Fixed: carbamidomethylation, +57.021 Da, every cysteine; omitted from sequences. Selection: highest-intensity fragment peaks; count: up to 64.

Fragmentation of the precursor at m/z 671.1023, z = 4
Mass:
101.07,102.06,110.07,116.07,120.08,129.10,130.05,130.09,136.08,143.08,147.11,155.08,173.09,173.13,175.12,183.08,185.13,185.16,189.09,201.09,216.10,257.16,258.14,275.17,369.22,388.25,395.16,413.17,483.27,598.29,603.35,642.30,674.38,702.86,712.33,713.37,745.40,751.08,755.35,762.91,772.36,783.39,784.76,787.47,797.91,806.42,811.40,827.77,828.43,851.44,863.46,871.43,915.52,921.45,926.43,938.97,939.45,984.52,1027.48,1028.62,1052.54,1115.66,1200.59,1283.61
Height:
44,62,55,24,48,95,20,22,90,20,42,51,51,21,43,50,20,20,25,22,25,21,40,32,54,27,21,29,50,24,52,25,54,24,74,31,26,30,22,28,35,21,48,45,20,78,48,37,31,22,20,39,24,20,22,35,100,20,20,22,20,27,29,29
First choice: EAETLREQLSSANHSLQLASQIQK
Est. probability: 99%
Mods: none; Cleavages seen: 15 of 23; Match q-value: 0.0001; Protein: Homeobox protein cut-like 1 (Cux1, P53564); Species: Mus musculus; Stretches of unproven order: L5-L9, S11-H14, S20-Q21
Peak identities:
- 101.07: imm(Q)
- 102.06: a1
- 110.07: imm(H)
- 129.10: y1-H2O
- 130.09: y1-NH3
- 147.11: y1
- 173.09: a2
- 183.08: b2-H2O
- 185.13: internal LA
- 201.09: b2
- 216.10: internal SQ
- 257.16: y2-H2O
- 258.14: y2-NH3
- 275.17: y2
- 388.25: y3
- 413.17: b4-H2O
- 603.35: y5
- 674.38: y6
- 751.08: y20³⁺
- 762.91: y14²⁺
- 784.76: y21³⁺
- 787.47: y7
- 797.91: y15-NH3²⁺
- 806.42: y15²⁺
- 811.40: b7-H2O
- 827.77: y22³⁺
- 851.44: y23³⁺
- 915.52: y8
- 938.97: b17-H2O²⁺
- 939.45: b8-H2O
- 1028.62: y9
- 1052.54: b9-H2O
- 1115.66: y10

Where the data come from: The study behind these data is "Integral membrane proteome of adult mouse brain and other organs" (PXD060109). This sample is of Mus musculus origin. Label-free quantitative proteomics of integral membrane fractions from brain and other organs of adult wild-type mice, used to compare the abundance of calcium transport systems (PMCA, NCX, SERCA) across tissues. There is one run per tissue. Conditions of this sample: genotype: wild type; material: intestine; extract: integral membrane fraction (carbonate-extracted); time: adult. Digestion: trypsin.